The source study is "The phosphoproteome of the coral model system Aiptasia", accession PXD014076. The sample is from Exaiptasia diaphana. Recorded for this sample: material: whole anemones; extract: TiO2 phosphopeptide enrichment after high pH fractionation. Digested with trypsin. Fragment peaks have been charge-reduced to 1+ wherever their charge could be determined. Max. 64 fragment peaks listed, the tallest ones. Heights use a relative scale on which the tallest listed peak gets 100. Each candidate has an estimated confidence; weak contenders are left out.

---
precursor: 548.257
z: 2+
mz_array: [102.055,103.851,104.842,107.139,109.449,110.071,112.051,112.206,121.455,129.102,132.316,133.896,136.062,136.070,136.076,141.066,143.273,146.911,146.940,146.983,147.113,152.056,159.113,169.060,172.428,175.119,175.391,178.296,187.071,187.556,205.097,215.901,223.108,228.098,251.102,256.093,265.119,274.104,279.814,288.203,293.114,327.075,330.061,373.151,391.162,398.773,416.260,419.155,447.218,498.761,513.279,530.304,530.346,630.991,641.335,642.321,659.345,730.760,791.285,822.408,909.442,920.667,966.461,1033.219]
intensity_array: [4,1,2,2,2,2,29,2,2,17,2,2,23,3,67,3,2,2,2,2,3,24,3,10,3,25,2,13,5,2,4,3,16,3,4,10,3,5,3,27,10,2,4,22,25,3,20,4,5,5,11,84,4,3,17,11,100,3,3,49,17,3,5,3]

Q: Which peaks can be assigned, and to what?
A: y1 (175.119) | y2 (288.203) | y3 (416.260) | y4 (530.304) | y5 (659.345) | y6 (822.408) | y7 (909.442) | y8 (966.461) | b2 (187.071) | b3 (274.104) | y4-17 (513.279) | y5-18 (641.335) | y5-17 (642.321) | b2-18 (169.060) | b3-18 (256.093) | b4-18 (419.155) | b7-17 (791.285) | a1 (102.055) | internal-SY-28 (223.108) | internal-SY (251.102) | internal-YE-28 (265.119) | internal-YE (293.114) | imm Y (136.076)

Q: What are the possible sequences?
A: EGSYENQIR (confidence 99%)

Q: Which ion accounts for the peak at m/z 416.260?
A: Assignment for m/z 416.260: y3, i.e. the last 3 residues (QIR), charge 1+.

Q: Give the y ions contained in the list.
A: y1, y2, y3, y4, y5, y6, y7 and y8.

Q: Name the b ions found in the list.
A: b2 and b3.